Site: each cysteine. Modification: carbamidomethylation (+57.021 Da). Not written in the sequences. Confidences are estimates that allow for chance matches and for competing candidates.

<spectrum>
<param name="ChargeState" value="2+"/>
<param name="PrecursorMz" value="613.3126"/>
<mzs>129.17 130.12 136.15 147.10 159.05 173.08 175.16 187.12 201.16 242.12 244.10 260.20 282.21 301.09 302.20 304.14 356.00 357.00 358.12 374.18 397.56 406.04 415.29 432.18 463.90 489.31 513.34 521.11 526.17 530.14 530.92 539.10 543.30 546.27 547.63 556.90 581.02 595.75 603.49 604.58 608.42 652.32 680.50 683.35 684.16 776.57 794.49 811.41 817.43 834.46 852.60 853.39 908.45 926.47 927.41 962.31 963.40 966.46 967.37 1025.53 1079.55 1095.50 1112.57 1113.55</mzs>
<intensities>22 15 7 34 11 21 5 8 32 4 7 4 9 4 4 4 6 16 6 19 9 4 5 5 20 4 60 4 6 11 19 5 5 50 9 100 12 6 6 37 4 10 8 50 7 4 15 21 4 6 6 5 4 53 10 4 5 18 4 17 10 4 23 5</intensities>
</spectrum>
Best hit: KAALES(+79.97)NTAIK
Confidence in the match: 45%
Other possibilities: LSNKT(+79.97)ASPSIK - 15%
Precursor neutral mass: 1224.611 Da
Fragment matches under the best match: 129.17 (y1-H2O), 147.10 (y1), 242.12 (y2-H2O), 260.20 (y2), 415.29 (y4-NH3), 432.18 (y4), 513.34 (b5), 546.27 (y5), 604.58 (parent-H2O^2), 652.32 (a6), 794.49 (b7), 966.46 (b9), 967.37 (b9+i), 1079.55 (b10)

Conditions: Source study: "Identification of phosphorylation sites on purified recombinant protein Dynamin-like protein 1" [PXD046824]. Organism: Homo sapiens. The mass spectrometer was Orbitrap Fusion. Expect fragment mass errors of up to 0.5 m/z.